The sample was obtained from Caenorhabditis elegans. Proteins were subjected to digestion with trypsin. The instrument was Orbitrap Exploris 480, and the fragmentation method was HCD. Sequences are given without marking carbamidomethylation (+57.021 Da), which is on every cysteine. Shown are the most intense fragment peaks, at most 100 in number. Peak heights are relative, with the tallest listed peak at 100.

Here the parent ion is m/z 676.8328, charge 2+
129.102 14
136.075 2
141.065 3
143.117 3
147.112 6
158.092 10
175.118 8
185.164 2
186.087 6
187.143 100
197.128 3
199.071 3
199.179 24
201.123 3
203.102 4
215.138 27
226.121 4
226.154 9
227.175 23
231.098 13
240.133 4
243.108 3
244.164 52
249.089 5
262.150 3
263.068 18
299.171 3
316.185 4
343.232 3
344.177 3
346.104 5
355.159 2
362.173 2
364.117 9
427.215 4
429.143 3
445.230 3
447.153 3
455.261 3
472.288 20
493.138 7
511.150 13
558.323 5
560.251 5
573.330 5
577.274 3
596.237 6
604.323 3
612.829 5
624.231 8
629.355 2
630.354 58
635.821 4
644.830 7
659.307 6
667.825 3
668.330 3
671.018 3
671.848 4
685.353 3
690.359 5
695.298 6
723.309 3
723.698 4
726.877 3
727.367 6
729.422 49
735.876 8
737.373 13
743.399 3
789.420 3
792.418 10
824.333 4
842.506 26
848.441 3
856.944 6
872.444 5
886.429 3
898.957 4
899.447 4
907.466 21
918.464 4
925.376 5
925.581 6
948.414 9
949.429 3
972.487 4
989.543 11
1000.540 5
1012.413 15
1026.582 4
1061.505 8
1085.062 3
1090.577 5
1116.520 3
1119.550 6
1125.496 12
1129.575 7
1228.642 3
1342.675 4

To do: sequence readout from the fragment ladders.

The precursor ion at m/z 676.8328 carries charge 2+, so its neutral mass is 1351.651 Da.

y ions, from the C-terminus, starting at water plus a proton (19.018):
y1 175.118: +156.100 = R
y2 262.150: +87.032 = S
y4 472.288: +210.138 = possibly L/I + P (order not shown)
y5 573.330: +101.042 = T
y6 630.354: +57.024 = G
y7 729.422: +99.068 = V
y8 842.506: +113.084 = L/I
y9 989.543: +147.037 = M(+15.99)
y10 1090.577: +101.034 = T
Intact peptide (MH+) less the final y ion: 262.08 = possibly D + F, or D + M(+15.99), or M + M (order not shown)

b-ion ladder, read starting at the N-terminus, from a single proton (1.007):
b2 263.068: +262.061 = possibly D + M(+15.99) (order not shown)
b3 364.117: +101.049 = T
b4 511.150: +147.033 = M(+15.99)
b5 624.231: +113.081 = L/I
b6 723.309: +99.078 = V

From these steps alone: [gap 262.061]TM[Oxidation]LVGT[gap 210.138]SR. L = Leu or Ile.

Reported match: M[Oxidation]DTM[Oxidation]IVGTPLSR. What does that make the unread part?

The gap of 262.061 is M[Oxidation]D, calculated 262.062.
The gap of 210.138 is PL, calculated 210.137.
Whole peptide: calculated 1351.648 Da, measured 1351.651.

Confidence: very strong
Fragment ions: y1-NH3 (158.092) | y1 (175.118) | b2-CH4SO (199.071) | y2 (262.150) | b2 (263.068) | b3-H2O (346.104) | internal TM[Oxidation]I (362.173) | b3 (364.117) | b4-CH4SO (447.153) | y4-NH3 (455.261) | y4 (472.288) | b4-H2O (493.138) | b4 (511.150) | y5 (573.330) | a5 (596.237) | b5 (624.231) | y6 (630.354) | precursor-CH4SO^2 (644.830) | b6-CH4SO (659.307) | precursor-H2O^2 (667.825) | precursor-H2O^2 13C (668.330) | b6 (723.309) | y7 (729.422) | y8 (842.506) | y9 (989.543) | y10 (1090.577)